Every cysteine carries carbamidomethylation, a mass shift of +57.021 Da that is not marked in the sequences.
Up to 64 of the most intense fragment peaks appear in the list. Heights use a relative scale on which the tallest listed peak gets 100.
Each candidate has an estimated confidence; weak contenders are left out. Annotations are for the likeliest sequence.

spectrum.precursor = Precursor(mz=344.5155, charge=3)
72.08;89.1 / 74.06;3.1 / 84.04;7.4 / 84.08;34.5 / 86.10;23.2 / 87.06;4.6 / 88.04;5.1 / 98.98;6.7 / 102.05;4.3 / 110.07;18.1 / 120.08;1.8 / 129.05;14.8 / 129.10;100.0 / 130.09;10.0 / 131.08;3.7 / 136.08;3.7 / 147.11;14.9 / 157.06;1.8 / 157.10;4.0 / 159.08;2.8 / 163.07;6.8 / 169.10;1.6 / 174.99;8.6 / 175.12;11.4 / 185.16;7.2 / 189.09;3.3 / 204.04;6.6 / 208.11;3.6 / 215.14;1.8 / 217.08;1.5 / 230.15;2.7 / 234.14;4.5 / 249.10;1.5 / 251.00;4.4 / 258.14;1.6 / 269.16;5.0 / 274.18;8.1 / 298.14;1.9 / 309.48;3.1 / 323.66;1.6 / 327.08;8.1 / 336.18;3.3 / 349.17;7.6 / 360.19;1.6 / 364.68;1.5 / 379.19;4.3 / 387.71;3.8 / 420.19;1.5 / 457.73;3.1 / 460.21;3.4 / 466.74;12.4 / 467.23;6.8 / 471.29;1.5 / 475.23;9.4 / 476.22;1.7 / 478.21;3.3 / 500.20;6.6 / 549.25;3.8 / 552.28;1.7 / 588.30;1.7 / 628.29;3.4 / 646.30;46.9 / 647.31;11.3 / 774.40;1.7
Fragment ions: y1 147.11, y1++ 74.06, y3 349.17, y4 478.21, y5 549.25, y6 646.30, y6++ 323.66, y7 774.40, y7++ 387.71, y9++ 466.74, b2 157.10, b3 258.14, y1-NH3 130.09, y4-H2O 460.21, y6-H2O 628.29, y7-NH3++ 379.19, y9-H2O++ 457.73, b6-NH3++ 269.16, a2 129.10, a3 230.15, GT-CO internal 131.08, GT internal 159.08, PA internal 169.10, ES-CO internal 189.09, ES internal 217.08, PAE internal 298.14, PAESD internal 500.20, V immonium 72.08, E-H2O immonium 84.04, K-NH3 immonium 84.08, D immonium 88.04, E immonium 102.05
Best match: VGTKPAESDK 99%
Mods: none
Chemical formula: C43H74N12O17
Precursor mass error: -4.7 ppm
Cleavages seen: 8 of 9
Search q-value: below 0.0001
Measured neutral mass: 1030.525 Da
Residues whose order the peaks leave open: S8-D9

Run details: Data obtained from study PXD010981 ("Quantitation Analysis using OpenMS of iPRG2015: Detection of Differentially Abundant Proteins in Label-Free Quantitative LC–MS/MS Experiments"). Source organism: Saccharomyces cerevisiae. Sample conditions: strain: S288c (ATCC 204508); material: tryptic digest of whole cells with spiked-in protein digests; spike-in mixture: sample 1. For digestion, trypsin was used. Tandem mass spectra were obtained on Q Exactive by means of HCD fragmentation.